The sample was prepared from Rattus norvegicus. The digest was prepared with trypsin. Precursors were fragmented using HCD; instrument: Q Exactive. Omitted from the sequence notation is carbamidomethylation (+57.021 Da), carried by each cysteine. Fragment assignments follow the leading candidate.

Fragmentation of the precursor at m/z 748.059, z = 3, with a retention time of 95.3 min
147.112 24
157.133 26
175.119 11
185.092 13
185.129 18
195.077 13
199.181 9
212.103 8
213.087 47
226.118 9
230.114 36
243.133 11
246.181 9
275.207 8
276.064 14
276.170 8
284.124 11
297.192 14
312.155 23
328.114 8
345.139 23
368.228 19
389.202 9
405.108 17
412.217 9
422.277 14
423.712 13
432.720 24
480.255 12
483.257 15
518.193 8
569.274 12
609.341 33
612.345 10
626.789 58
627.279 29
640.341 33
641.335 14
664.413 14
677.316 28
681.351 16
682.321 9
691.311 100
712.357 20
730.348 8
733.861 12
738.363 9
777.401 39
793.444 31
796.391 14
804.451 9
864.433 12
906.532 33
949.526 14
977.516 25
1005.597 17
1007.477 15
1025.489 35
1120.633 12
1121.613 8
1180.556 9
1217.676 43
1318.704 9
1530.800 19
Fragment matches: y1 at 147.112 | y2 at 275.207 | y3 at 422.277 | y5 at 664.413 | y6 at 793.444 | y7 at 906.532 | y8 at 1005.597 | y9 at 1120.633 | y10 at 1217.676 | y10(2+) at 609.341 | y11 at 1318.704 | y13 at 1530.800 | y17(2+) at 949.526 | b2 at 230.114 | b3 at 345.139 | b6 at 641.335 | b7 at 712.357 | b10 at 1025.489 | b2-H2O at 212.103 | b2-NH3 at 213.087 | b3-NH3 at 328.114 | b10-H2O at 1007.477 | internal-DPA at 284.124 | internal-PAK at 297.192 | internal-PDV at 312.155 | internal-PAKA at 368.228 | internal-DPAK at 412.217
Match: TQDPAKAPN(+0.98)TPDVLEIEFKK, 0.95
Mods: deamidation on N9
Chemical formula: C100H160N24O34
Theoretical neutral mass: 2241.1529 Da
Share of listed intensity explained: 45%
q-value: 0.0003
From protein: Argininosuccinate synthase (Ass1, P09034)
Neutral mass: 2241.155 Da
Order not shown by the fragments: T1-Q2, P4-K6, P8-N9, I16-E17